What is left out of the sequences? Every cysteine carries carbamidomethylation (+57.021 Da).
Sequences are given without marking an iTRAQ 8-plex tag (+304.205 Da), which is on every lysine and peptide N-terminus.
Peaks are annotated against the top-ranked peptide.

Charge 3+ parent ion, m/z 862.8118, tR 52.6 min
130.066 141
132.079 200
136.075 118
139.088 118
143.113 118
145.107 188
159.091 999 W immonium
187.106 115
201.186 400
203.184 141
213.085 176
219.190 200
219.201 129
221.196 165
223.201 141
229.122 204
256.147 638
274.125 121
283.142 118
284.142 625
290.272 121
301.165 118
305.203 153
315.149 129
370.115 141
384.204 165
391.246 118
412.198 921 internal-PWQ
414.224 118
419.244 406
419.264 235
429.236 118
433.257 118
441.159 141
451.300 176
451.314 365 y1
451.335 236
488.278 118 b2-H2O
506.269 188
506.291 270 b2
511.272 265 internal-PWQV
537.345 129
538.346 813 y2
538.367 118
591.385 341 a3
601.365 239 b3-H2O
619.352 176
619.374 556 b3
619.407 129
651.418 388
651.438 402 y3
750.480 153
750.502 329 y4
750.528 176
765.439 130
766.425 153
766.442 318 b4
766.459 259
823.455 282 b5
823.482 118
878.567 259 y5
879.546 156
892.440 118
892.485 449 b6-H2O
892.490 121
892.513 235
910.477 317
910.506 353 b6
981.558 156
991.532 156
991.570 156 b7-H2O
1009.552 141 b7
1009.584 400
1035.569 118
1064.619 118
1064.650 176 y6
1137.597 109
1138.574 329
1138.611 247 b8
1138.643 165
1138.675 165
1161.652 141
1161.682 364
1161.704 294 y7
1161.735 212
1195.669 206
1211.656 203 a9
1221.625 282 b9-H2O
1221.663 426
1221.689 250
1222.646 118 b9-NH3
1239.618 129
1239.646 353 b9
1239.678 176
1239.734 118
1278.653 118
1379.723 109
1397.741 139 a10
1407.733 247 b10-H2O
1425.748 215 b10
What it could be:
#1 NSLFGSVETWPWQVLSK 0.99
Formula: C107[13C]14H184N28[15N]2O32 | Monoisotopic mass: 2585.4103 Da | Precursor error: +1.3 ppm | Explained intensity: 42% | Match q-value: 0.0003 | Residues the ladder does not order: N1-S2

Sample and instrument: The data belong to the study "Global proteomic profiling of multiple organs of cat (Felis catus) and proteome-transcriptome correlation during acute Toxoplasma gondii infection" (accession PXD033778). Organism(s): Felis catus. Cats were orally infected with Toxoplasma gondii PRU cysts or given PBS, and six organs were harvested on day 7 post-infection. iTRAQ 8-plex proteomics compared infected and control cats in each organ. Digested with trypsin. Instrument of acquisition: TripleTOF 5600.